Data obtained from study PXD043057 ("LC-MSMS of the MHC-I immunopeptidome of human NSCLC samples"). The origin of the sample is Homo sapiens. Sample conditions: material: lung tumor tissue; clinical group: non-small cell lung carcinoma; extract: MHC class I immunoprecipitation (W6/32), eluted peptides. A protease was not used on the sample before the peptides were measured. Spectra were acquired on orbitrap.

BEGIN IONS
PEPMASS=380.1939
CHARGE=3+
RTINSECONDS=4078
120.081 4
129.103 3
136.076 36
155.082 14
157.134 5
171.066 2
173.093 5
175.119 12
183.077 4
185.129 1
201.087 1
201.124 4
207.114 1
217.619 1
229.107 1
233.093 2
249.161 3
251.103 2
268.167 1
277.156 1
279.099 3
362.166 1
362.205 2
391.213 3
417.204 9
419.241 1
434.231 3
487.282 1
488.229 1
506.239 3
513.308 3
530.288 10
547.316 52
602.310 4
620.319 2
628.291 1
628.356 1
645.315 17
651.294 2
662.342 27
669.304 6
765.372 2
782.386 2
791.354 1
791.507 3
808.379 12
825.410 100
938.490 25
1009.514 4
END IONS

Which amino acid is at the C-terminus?
R (arginine).

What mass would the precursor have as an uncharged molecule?
Using (m/z − 1.00728) × 3, the mass is 1137.560 Da.

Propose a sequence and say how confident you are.
  EAIYDICRR (prob. 0.99)

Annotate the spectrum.
175.12 -> y1+, 434.23 -> y3+, 217.62 -> y3++, 547.32 -> y4+, 662.34 -> y5+, 825.41 -> y6+, 938.49 -> y7+, 201.09 -> b2+, 417.20 -> y3-NH3+, 530.29 -> y4-NH3+, 645.32 -> y5-NH3+, 808.38 -> y6-NH3+, 183.08 -> b2-H2O+, 173.09 -> a2+, 157.13 -> AI-CO internal, 185.13 -> AI internal, 249.16 -> IY-CO internal, 251.10 -> YD-CO internal, 277.16 -> IY internal, 279.10 -> YD internal, 488.23 -> DICR internal, 136.08 -> Y immonium

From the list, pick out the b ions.
b2.

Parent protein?
Tubulin alpha-1A chain (TUBA1A, Q71U36), residues 207 to 215 (not unique: other genes encoding it, 6).